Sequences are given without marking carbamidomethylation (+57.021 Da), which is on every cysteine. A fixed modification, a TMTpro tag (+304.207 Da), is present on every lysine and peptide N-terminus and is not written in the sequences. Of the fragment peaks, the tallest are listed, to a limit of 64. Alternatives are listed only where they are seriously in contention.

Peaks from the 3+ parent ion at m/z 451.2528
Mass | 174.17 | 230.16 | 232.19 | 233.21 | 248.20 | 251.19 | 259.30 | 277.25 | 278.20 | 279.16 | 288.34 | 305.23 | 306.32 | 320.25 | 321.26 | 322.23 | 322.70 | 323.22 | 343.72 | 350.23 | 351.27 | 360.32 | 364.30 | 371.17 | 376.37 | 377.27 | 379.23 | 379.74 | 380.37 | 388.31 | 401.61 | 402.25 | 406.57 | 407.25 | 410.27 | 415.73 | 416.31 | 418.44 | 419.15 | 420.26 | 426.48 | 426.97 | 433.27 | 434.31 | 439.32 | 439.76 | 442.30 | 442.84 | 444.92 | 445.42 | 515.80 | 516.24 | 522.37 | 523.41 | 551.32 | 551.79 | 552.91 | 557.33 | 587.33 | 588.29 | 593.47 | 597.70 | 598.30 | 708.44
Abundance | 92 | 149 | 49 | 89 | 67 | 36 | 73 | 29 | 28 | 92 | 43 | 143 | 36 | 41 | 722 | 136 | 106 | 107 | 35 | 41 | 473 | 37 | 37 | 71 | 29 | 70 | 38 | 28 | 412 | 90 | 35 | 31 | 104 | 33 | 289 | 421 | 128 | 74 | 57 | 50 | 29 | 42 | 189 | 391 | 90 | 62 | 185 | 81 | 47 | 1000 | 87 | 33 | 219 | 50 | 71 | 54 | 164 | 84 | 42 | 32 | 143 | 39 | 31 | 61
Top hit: DHSDAAK [0.90]
Mods: only the fixed ones
Molecular formula: C45[13C]14H96N12[15N]4O19
Precursor error: -1.7 ppm
Intensity explained: 43%
Bond coverage: 4 of 6
Taxon: Homo sapiens
Neutral mass: 1350.737 Da
Assignments:
  279.16 b(2)^2+
  322.70 b(3)^2+
  380.37 b(4)^2+
  415.73 b(5)^2+
  433.27 y(1)-18
  434.31 y(1)-17
  442.30 b(6)-18^2+
  445.42 precursor-18^3+
  522.37 y(2)
  523.41 y(2) 13C
  557.33 b(2)
  593.47 y(3)
  708.44 y(4)

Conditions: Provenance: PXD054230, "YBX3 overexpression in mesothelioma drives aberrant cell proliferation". The sample derives from Homo sapiens. Sample details: material: cultured cells; extract: OOPS interface (RNA-bound proteins); mixed conditions: mesothelioma patient-derived cell lines 7T, 8T, 13T and healthy primary control cells. Digested with trypsin. Setup: Orbitrap Fusion Lumos, CID. Low-resolution MS/MS; allow 0.5 m/z on fragment masses.